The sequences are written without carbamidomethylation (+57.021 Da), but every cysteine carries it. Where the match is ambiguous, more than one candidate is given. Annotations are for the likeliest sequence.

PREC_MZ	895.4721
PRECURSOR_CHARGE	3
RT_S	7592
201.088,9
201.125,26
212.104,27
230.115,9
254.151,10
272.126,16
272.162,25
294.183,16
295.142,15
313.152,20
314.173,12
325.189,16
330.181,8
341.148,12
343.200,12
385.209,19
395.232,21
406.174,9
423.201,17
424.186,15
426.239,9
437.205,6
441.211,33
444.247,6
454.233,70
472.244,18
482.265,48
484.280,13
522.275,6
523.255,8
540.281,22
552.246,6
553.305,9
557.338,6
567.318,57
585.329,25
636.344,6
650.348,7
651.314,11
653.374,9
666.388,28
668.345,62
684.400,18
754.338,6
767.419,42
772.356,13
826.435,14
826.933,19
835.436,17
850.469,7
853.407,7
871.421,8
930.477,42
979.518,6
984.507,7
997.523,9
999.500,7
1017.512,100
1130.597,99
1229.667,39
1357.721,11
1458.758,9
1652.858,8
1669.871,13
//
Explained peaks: 294.183 y2 +FK; 395.232 y3 +T; 482.265 y4 +S; 668.345 y5 +W; 767.419 y6 +V; 930.477 y7 +Y; 1017.512 y8 +S; 1130.597 y9 +I; 1229.667 y10 +V; 1357.721 y11 +Q; 1669.871 y14 +PNT; 835.436 y14 2+; 201.125 b2 +SI; 272.162 b3 +A; 343.200 b4 +A; 472.244 b5 +E; 585.329 b6 +L; 684.400 b7 +V; 651.314 y5-NH3; 999.500 y8-H2O; 1652.858 y14-NH3; 826.435 y14-H2O 2+; 826.933 y14-NH3 2+; 254.151 b3-H2O; 325.189 b4-H2O; 454.233 b5-H2O; 567.318 b6-H2O; 666.388 b7-H2O; 997.523 b10-H2O; 444.247 a5; 201.088 int. AE; 212.104 int. PN; 230.115 int. TQ; 272.126 int. AAE; 295.142 int. PNT-H2O; 313.152 int. PNT; 314.173 int. AEL; 341.148 int. EPN; 385.209 int. IAAE; 441.211 int. PNTQ; 540.281 int. PNTQV
Rank 1: SIAAELVTTEPNTQVISYVWSTFK [0.99]
PTMs: none; Chemical formula: C123H190N28O39; Matched intensity: 84%; Bond coverage: 17 of 23; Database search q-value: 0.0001; Order taken from the database: S1-I2, T8-E10, P11-T13, F23-K24

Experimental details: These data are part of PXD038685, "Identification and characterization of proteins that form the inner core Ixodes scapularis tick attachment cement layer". Organisms in this study: Ixodes scapularis and Oryctolagus cuniculus. Protease used: trypsin. Instrument: Q Exactive HF.